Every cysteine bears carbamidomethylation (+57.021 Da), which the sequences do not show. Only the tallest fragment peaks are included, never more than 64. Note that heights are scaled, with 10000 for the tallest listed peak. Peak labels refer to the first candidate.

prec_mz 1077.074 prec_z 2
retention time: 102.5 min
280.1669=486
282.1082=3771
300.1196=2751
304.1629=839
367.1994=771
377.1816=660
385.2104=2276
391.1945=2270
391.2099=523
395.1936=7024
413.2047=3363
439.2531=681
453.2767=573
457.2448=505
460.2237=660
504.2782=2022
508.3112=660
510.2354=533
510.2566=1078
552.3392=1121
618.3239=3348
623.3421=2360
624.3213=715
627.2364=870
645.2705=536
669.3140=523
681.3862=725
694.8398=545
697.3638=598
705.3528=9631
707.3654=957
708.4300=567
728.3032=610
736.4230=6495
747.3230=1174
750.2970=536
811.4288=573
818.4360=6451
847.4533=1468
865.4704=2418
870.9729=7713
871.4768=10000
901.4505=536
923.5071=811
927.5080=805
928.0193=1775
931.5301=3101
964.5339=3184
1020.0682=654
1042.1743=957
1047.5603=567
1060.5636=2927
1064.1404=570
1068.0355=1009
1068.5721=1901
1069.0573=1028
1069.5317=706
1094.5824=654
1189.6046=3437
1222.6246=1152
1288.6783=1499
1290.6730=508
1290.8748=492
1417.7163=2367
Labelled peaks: y2 304.16; y3 391.19; y4 504.28; y5 618.32; y6 705.35; y7 818.44; y8 931.53; y9 1060.56; y10 1189.60; y11 1288.68; y12 1417.72; y15++ 870.97; y16++ 927.51; b3 300.12; b4 413.20; b5 510.26; b6 623.34; b7 736.42; b8 865.47; b9 964.53; b11 1222.62; b3-H2O 282.11; b4-H2O 395.19; b8-H2O 847.45; a4 385.21; a7 708.43; p-NH3++ 1068.57; int PSLPL 508.31; int PLLEV 552.34; int PLLEVE 681.39; y15++ isotope 871.48
Potential peptides: {"DPSLPLLEVEEILSNISER": "almost certain, 99%"}
Modified residues: none
Chemical formula: C94H157N23O34
Monoisotopic mass: 2152.1263 Da
Intensity explained: 81%
Cleavages seen: 15 of 18

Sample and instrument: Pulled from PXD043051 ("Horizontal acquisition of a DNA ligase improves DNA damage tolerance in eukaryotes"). The sample derives from Adineta vaga. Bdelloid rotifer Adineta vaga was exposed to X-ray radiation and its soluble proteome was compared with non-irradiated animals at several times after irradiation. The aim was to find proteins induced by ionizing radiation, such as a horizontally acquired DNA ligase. Conditions of this sample: material: whole animal soluble protein extract. The digestion used trypsin. The instrument was timsTOF Pro.